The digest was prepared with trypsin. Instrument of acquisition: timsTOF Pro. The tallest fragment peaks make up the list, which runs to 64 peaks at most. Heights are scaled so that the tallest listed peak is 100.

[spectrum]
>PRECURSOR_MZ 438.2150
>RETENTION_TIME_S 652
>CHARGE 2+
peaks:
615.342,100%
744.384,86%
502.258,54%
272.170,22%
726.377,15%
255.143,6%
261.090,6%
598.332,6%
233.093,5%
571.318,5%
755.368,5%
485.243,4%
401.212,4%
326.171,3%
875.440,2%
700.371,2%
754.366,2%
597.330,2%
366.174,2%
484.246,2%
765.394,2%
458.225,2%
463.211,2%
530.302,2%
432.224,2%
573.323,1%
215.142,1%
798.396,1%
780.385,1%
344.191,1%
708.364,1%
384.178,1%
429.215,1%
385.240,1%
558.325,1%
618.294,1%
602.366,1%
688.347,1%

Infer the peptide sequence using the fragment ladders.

The uncharged mass of the precursor at m/z 438.2150 (2+) is 874.415 Da.

The y series is read from the C-terminus and starts from water plus a proton (19.018):
y2 272.170: +253.152 = a gap, perhaps P + R
y3 401.212: +129.042 = E
y4 502.258: +101.046 = T
y5 615.342: +113.084 = L/I
y6 744.384: +129.042 = E
From the final y ion to the full peptide (MH+): 131.04 = M

Reading, N- to C-terminus: MELTE[253.152] (unresolved stretches are given as masses). L is written for L/I.

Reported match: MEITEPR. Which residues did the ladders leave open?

PR weighs 253.154, for the gap of 253.152.
Total: 874.422 Da calculated, 874.415 Da from the precursor.

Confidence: 0.99
Fragment annotation: 233.093 is a(2), 255.143 is y(2)-NH3, 261.090 is b(2), 272.170 is y(2), 401.212 is y(3), 429.215 is precursor-H2O++, 484.246 is y(4)-H2O, 502.258 is y(4), 597.330 is y(5)-H2O, 615.342 is y(5), 726.377 is y(6)-H2O, 744.384 is y(6)